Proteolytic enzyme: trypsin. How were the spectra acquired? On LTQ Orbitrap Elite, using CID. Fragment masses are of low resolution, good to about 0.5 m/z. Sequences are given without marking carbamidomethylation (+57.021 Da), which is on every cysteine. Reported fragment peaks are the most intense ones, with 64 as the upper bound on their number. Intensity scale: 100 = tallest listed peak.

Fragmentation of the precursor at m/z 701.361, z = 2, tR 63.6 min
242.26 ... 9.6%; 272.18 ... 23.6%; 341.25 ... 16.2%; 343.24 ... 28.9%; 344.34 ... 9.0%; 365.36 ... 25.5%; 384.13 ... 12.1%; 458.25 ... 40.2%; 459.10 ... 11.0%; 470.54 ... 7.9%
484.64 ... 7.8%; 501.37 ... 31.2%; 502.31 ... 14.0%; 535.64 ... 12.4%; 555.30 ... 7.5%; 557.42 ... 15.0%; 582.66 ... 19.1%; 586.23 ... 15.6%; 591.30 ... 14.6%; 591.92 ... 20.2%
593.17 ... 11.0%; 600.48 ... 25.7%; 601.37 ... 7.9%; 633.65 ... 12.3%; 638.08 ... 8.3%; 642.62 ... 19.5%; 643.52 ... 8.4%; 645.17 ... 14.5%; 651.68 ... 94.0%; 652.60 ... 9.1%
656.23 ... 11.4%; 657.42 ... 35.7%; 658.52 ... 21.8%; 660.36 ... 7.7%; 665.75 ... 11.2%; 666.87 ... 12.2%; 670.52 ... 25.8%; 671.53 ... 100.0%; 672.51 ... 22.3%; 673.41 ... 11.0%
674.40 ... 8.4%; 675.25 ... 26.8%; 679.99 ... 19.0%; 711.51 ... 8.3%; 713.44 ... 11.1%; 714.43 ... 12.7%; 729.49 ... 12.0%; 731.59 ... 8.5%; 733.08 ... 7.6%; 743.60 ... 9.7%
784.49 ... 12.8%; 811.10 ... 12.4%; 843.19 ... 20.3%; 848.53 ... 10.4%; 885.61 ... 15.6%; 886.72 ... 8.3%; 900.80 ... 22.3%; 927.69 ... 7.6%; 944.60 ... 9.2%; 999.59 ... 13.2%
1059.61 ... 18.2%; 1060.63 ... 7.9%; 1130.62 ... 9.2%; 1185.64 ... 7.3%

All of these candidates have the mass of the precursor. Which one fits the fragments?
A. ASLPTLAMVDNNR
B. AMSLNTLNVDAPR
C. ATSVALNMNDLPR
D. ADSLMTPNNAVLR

It's B: AMSLNTLNVDAPR.

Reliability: 99%
Assigned peaks: 343.24: y3, 458.25: y4, 557.42: y5, 671.53: y6, 784.49: y7, 885.61: y8, 999.59: y9, 731.59: b7, 944.60: b9, 1059.61: b10, 1130.62: b11, 713.44: b7-H2O, 714.43: b7-NH3, 927.69: b9-NH3, 272.18: y2 or b3-H2O, 600.48: y11++ or b6-H2O, 459.10: y4 isotope, 672.51: y6 isotope, 886.72: y8 isotope, 1060.63: b10 isotope